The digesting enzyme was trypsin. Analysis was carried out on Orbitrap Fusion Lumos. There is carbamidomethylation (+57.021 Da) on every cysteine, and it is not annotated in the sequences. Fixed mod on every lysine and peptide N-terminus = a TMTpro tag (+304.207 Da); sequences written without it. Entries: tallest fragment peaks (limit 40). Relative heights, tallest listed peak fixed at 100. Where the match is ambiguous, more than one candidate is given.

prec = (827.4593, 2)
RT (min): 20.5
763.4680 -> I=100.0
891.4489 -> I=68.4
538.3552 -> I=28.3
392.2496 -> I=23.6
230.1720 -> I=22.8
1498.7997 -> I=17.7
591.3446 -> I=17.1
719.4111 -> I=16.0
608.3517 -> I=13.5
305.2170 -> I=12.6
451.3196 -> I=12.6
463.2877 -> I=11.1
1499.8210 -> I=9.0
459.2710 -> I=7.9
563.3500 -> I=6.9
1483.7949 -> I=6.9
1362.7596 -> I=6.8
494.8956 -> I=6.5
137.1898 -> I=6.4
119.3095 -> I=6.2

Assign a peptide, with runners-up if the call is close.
{"SAGAQGDPQSK": "high"}

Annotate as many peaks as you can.
ion	m/z
intact tag	305.2170
b1	392.2496
y1	451.3196
b2	463.2877
y2	538.3552
a4	563.3500
b4	591.3446
b5	719.4111
y4	763.4680
b7	891.4489